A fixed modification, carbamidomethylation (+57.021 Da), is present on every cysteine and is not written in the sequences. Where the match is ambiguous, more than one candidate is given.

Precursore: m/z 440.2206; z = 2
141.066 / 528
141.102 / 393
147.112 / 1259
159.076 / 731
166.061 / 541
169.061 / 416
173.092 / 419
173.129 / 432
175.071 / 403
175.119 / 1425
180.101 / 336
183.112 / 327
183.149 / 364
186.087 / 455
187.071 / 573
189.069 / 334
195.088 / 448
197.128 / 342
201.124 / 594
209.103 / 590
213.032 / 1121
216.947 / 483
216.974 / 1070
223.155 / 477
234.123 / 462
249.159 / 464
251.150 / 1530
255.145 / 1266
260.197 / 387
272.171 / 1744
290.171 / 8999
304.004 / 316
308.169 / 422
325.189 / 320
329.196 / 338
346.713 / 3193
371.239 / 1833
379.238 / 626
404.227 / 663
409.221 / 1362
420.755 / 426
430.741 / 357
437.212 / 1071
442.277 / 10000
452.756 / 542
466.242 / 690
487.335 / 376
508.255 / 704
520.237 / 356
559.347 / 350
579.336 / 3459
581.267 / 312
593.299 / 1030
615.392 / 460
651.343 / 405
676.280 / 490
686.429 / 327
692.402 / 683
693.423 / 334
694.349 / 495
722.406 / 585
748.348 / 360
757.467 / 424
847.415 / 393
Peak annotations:
y1 +R: 175.119
y3 +SF: 409.221
y4 +G: 466.242
y5 +D: 581.267
y6 +L: 694.349
b2 +AN: 186.087
b2-17: 169.061
Assignment: ANLDGSFR [90%]
Chemical formula: C37H58N12O13 | Monoisotopic mass: 878.4246 Da | Mass error: +2.3 ppm | Share of listed intensity explained: 8% | Cleavages seen: 5 of 7 | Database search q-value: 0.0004

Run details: Sample: Bos taurus. Holstein bull calves were fed a high or moderate plane of nutrition for the first 12 weeks of life. Testes parenchyma proteomes were compared to see how early life nutrition affects testicular development. The sample: material: testes parenchyma. Protein cleavage by trypsin. Data were collected with HCD fragmentation on Q Exactive.